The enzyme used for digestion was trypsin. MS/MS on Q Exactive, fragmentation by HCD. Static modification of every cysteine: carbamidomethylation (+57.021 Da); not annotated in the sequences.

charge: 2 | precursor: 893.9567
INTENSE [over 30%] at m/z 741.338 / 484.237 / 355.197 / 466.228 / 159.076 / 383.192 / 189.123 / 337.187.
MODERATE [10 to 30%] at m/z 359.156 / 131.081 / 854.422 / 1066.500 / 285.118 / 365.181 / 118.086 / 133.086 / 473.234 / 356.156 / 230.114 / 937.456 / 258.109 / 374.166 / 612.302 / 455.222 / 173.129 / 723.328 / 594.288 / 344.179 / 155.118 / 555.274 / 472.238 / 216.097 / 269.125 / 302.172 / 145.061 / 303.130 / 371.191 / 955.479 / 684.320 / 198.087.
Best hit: [Gln->pyro-Glu]-QASITQELTEIVSGASAV
Estimated probability: 90%
Alternative assignments: none
Precursor error: -0.4 ppm; Cleavages seen: 8 of 17; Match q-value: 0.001; Stretches of unproven order: Q1-I4, E10-S16
Labelled peaks: {"y1+": 118.09, "internal AS-CO": 131.08, "internal SG": 145.06, "internal AS": 159.08, "y2+": 189.12, "internal SGA-H2O": 198.09, "internal SGA": 216.10, "internal TQ": 230.11, "internal QE": 258.11, "internal SIT": 302.17, "internal SGAS": 303.13, "internal ELT": 344.18, "a4+": 355.20, "internal TQE": 359.16, "b4-H2O+": 365.18, "internal QEL": 371.19, "b4+": 383.19, "b5-H2O+": 466.23, "internal ITQE": 472.24, "y6-H2O+": 473.23, "b5+": 484.24, "b6-H2O+": 594.29, "b6+": 612.30, "b7-H2O+": 723.33, "b7+": 741.34, "b8+": 854.42, "b9-H2O+": 937.46, "b9+": 955.48, "b10-H2O+": 1066.50}